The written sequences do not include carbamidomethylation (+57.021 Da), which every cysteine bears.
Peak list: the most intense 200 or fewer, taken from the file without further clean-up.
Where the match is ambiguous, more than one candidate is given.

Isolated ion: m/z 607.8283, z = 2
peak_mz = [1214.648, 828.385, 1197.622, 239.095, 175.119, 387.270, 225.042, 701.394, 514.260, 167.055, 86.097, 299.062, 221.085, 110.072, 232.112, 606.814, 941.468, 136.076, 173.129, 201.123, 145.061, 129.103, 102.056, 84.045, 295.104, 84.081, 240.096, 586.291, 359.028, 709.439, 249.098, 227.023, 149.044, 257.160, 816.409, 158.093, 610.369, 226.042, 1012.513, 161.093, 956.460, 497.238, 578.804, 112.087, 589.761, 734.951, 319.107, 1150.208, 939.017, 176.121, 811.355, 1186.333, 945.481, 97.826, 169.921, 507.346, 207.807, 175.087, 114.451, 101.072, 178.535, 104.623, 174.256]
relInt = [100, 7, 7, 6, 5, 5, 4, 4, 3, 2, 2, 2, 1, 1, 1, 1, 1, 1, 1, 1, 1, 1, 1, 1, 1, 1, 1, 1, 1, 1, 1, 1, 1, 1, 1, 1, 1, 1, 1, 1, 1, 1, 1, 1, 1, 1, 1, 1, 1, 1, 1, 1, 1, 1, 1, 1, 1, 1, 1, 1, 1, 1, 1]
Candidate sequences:
* RLEDAGADIVR (probable)
Formula: C50H87N17O18
Error: +0.5 ppm
Bond coverage: 4 of 10
Source protein: 4-hydroxy-3-methylbut-2-en-1-yl diphosphate synthase (flavodoxin) (ispG, Q9HXJ4)
Location: 52-62
Measured neutral mass: 1213.642 Da
Fragment annotation: 1214.648 precursor, 828.385 b8, 175.119 y1, 387.270 y3, 701.394 y7, 514.260 b4, 86.097 immonium L/I, 941.468 b9, 102.056 immonium E, 84.045 immonium E-H2O, 257.160 y2-NH3, 158.093 y1-NH3, 497.238 b4-NH3, 112.087 immonium R-NH3, 176.121 y1 iso1, 811.355 b8-NH3

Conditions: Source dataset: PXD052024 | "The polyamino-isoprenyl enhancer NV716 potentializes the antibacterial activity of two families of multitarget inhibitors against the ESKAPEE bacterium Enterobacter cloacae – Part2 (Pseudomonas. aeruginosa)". The biological material was derived from Pseudomonas aeruginosa BWHPSA046. Experimental condition: strain: PAO1; material: total cell lysate; extract: streptavidin enrichment of desthiobiotin-clicked proteins. The proteins underwent trypsin digestion. These spectra were measured on Q Exactive Plus. Fragment m/z values are singly charged equivalents where a charge could be assigned, and as recorded otherwise.